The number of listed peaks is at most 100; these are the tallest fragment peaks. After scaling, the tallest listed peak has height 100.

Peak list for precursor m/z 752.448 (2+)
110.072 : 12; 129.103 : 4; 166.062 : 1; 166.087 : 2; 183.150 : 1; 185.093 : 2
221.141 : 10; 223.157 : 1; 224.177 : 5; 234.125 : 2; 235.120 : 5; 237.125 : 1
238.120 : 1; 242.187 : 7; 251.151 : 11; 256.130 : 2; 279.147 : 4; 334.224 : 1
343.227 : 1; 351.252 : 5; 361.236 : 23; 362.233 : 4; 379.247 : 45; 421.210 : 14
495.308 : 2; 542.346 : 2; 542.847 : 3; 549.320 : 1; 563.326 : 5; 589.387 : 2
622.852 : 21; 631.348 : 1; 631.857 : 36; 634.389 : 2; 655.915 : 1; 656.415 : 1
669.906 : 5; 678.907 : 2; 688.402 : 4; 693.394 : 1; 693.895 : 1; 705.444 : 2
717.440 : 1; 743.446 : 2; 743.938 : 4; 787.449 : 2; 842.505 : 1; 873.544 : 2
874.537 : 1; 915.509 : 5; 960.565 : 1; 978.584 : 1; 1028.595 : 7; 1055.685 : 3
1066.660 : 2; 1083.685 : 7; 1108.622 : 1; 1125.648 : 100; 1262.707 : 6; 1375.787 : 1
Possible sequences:
1. KLHPIQRPIPSAF 99%
PTMs: none | Chemical formula: C71H114N20O16 | Calculated mass: 1502.8722 Da | Matched intensity: 89% | Protein: Sialidase-2 (NEU2, Q9Y3R4) | Position in protein: 183-195 | Organism: Homo sapiens | Neutral mass: 1502.881 Da
Explained peaks:
ion	m/z
y1 +F	166.087
y2 +A	237.125
y4 +PS	421.210
y6 +PI	631.348
y7 +R	787.449
y8 +Q	915.509
y9 +I	1028.595
y10 +P	1125.648
y10^2	563.326
y11 +H	1262.707
y11^2	631.857
y12 +L	1375.787
y12^2	688.402
b2 +KL	242.187
b3 +H	379.247
b5 +PI	589.387
b6 +Q	717.440
b7 +R	873.544
b9 +PI	1083.685
b9^2	542.346
b11^2 +PS	634.389
b12^2 +A	669.906
y10-NH3	1108.622
y11-H2O^2	622.852
b2-H2O	224.177
b3-H2O	361.236
b9-NH3	1066.660
a3	351.252
a9	1055.685
parent-H2O^2	743.446
parent-NH3^2	743.938
PS internal	185.093
LH-CO internal	223.157
HP internal	235.120
PSA-H2O internal	238.120
LH internal	251.151
PSA internal	256.130
PIQR internal	495.308
PIQRPI internal	705.444
immonium H	110.072
b9^2+i	542.847

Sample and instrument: Taxon: Homo sapiens. The method of fragmentation was HCD.